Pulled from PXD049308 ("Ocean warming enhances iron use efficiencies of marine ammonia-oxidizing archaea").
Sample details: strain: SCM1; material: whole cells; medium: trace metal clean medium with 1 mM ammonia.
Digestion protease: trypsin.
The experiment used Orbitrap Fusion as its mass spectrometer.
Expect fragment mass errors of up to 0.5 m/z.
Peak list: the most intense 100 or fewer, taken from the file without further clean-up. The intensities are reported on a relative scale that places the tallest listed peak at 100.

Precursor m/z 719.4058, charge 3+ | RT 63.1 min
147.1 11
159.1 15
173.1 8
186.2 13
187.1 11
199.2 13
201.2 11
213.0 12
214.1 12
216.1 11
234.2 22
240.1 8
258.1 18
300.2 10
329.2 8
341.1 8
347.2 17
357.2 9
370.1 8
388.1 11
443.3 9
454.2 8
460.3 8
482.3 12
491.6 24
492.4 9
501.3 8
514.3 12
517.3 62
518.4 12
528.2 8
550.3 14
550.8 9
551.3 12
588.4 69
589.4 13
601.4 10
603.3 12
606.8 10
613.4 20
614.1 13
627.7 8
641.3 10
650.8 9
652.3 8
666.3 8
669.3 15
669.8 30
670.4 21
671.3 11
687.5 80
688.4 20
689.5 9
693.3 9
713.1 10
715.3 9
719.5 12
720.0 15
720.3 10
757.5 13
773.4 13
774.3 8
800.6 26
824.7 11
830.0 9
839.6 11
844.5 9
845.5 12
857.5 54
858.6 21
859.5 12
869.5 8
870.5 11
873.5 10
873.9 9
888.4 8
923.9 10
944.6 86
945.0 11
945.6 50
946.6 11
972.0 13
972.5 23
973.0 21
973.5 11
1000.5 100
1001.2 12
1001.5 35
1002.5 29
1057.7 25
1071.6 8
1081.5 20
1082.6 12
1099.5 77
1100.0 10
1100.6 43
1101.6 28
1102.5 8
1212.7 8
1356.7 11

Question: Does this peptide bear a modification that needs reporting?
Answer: None to report.

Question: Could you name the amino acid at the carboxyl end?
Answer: Lysine, K.

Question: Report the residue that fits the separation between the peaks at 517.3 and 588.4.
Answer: Gap: 71.1 | Match: alanine (A) | Residue mass: 71.0

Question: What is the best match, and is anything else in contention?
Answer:
- IPAMTVGGTGDVLSGLVAGLLSK, 0.99

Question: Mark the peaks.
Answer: 147.1 y1, 216.1 y2-18, 234.2 y2, 329.2 y3-18, 347.2 y3, 460.3 y4, 514.3 b5, 517.3 y5, 518.4 y5 13C, 550.3 b12(2+), 588.4 y6, 589.4 y6 13C, 606.8 b13(2+), 613.4 b6, 650.8 b14(2+), 670.4 b7, 671.3 b7 13C, 687.5 y7, 688.4 y7 13C, 800.6 y8, 839.6 y9-18, 857.5 y9, 858.6 y9 13C, 944.6 y10, 1000.5 b11, 1057.7 y11, 1071.6 a12, 1081.5 b12-18, 1082.6 b12-18 13C, 1099.5 b12, 1212.7 b13, 1356.7 b15

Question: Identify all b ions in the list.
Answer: b5, b6, b7, b11, b12, b13, b14 and b15.